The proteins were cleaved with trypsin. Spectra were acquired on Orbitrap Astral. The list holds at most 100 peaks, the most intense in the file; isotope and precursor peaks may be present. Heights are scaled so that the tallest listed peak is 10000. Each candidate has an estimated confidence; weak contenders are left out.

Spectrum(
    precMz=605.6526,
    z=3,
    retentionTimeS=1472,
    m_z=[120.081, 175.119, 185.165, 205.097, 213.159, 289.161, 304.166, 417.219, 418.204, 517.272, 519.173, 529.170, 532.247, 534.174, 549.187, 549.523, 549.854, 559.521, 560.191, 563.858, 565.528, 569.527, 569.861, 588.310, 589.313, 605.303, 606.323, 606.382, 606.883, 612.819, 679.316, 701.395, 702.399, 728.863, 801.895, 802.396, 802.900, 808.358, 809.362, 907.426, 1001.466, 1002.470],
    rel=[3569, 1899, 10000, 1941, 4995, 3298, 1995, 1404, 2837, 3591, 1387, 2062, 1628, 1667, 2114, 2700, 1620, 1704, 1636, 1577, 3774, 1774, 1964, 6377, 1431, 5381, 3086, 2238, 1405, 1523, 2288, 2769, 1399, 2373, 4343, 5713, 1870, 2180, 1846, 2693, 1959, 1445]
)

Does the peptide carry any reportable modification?
None to report.

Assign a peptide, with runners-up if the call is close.
VIFSGSHDASILAVENR (99%)

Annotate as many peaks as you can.
mz,ion
120.081,immonium F
175.119,y_1
185.165,a_2
213.159,b_2
289.161,y_2
418.204,y_3
517.272,y_4
588.310,y_5
589.313,y_5 M+1
612.819,y_11++
701.395,y_6
702.399,y_6 M+1
801.895,y_15++
802.396,y_15++ M+1
802.900,y_15++ M+2
1001.466,b_10
1002.470,b_10 M+1

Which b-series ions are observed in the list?
b2 and b10.